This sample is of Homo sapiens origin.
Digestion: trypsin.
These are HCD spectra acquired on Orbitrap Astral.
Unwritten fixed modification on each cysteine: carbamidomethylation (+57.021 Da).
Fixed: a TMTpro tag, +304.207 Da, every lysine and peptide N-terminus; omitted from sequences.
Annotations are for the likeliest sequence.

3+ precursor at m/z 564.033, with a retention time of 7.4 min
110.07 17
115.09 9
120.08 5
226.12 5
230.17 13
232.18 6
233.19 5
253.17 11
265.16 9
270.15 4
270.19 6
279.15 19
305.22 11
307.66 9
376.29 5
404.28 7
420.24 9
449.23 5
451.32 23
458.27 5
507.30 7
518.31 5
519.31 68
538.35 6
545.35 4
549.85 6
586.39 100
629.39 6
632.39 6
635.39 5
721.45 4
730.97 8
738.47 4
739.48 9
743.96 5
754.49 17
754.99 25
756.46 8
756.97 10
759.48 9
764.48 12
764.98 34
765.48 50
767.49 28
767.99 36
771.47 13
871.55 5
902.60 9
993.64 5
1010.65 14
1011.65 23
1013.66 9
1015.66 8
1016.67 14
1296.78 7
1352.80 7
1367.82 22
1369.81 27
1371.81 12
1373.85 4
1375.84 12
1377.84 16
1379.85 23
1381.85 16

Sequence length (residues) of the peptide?
9 residues.

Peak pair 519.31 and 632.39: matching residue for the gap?
The interval measures 113.08 and matches leucine or isoleucine (L/I), residue mass 113.08.

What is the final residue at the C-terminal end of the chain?
K, that is, lysine.

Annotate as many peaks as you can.
* 586.39 = y7^2
* 519.31 = b2
* 451.32 = y1
* 771.47 = b4-NH3
* 305.22 = tag ion
* 902.60 = y5
* 404.28 = b1
* 507.30 = b6^2
* 632.39 = b3
* 376.29 = a1
* 635.39 = y8-NH3^2

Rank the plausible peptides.
VDIRPQLLK
Probability: 0.99
Not ruled out: none